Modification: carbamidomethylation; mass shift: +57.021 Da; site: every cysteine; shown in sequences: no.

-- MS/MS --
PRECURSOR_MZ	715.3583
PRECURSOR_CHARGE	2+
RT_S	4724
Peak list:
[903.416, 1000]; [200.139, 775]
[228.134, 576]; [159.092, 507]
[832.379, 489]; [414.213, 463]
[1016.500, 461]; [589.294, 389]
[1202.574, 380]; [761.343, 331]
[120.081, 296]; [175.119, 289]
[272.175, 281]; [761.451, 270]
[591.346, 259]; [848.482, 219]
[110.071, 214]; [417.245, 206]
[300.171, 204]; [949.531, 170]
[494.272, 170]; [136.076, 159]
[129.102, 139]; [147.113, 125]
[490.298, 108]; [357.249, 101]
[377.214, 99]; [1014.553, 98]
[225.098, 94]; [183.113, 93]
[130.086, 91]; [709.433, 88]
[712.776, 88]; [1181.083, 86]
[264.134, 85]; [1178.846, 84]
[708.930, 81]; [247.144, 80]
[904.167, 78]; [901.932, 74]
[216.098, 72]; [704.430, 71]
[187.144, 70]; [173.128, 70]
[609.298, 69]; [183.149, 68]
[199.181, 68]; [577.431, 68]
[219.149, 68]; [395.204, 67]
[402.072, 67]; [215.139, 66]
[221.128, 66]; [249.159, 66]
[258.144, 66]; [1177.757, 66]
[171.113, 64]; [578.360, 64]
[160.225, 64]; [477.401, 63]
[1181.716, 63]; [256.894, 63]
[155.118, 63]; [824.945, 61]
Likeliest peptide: NIWIAAGDGDLER
Match probability: 99%
Monoisotopic mass: 1428.6997 Da
Precursor mass error: +1.6 ppm
Matched intensity: 56%
Backbone bonds with an ion: 8 of 12
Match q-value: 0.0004
Protein: FOG: Ankyrin repeat (A0A0F7SR73)
Taxon: Phaffia rhodozyma
Order not fixed by the main ion series: N1-I2, G7-D8, G9-D10, L11-E12
Ion assignments:
- 903.416: y9
- 200.139: a2
- 228.134: b2
- 159.092: immonium W
- 832.379: y8
- 414.213: b3
- 1016.500: y10
- 589.294: y5
- 1202.574: y11
- 761.343: y7
- 175.119: y1
- 272.175: int IW-CO
- 417.245: y3
- 300.171: int IW

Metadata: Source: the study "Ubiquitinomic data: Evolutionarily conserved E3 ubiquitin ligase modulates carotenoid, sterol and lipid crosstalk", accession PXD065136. Species sampled: Phaffia rhodozyma. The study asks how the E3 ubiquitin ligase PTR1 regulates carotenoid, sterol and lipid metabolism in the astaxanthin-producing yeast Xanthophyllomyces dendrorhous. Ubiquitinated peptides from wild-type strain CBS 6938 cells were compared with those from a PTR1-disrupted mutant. Recorded for this sample: strain: CBS 6938; material: cells; time: 12 h culture; extract: K-ε-GG ubiquitin remnant peptide enrichment. Proteins were digested with trypsin. Run on Q Exactive HF-X, fragmented with HCD.